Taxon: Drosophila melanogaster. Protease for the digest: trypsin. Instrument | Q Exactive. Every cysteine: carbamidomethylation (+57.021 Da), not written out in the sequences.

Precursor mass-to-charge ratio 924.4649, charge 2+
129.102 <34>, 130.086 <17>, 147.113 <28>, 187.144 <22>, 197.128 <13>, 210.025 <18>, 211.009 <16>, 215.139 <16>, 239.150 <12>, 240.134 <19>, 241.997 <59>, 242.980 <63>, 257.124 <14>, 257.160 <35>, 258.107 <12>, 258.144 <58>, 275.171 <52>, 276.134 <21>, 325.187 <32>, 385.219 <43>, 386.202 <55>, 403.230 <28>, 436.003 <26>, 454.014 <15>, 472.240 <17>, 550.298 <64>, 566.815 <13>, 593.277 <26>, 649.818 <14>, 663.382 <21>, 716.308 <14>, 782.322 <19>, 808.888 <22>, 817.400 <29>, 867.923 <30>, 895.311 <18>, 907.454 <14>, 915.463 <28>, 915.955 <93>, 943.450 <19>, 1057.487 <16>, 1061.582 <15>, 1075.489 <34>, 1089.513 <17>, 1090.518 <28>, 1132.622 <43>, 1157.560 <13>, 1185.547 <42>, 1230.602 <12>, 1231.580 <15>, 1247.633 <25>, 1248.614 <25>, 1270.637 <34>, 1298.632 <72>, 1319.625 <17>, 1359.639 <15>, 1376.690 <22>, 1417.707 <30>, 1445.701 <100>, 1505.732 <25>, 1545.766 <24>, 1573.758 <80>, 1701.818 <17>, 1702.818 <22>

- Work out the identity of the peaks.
  y1+ +K (147.113), y2+ +Q (275.171), y3+ +Q (403.230), y4+ +F (550.298), y5+ +L (663.382), y8+ +RNQ (1061.582), y9+ +A (1132.622), y9++ (566.815), y11+ +ED (1376.690), y12+ +E (1505.732), y13++ +Q (817.400), y14++ +T (867.923), b2+ +LT (215.139), b4+ +QE (472.240), b6+ +ED (716.308), b8+ +AR (943.450), b9+ +N (1057.487), b10+ +Q (1185.547), b10++ (593.277), b11+ +L (1298.632), b11++ (649.818), b12+ +F (1445.701), b13+ +Q (1573.758), b14+ +Q (1701.818), y1-H2O+ (129.102), y1-NH3+ (130.086), y2-H2O+ (257.160), y2-NH3+ (258.144), y3-H2O+ (385.219), y3-NH3+ (386.202), y13-NH3++ (808.888), b2-H2O+ (197.128), b3-H2O+ (325.187), a2+ (187.144), a10+ (1157.560), a11+ (1270.637), a12+ (1417.707), a13+ (1545.766), parent-H2O++ (915.463), parent-NH3++ (915.955), internal QQ (257.124), internal QE (258.107), internal FQ (276.134), b14+ isotope (1702.818)

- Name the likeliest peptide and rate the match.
  LTQEEDARNQLFQQK
Reliability: 99%

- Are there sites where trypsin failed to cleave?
  1 left uncut: after R8.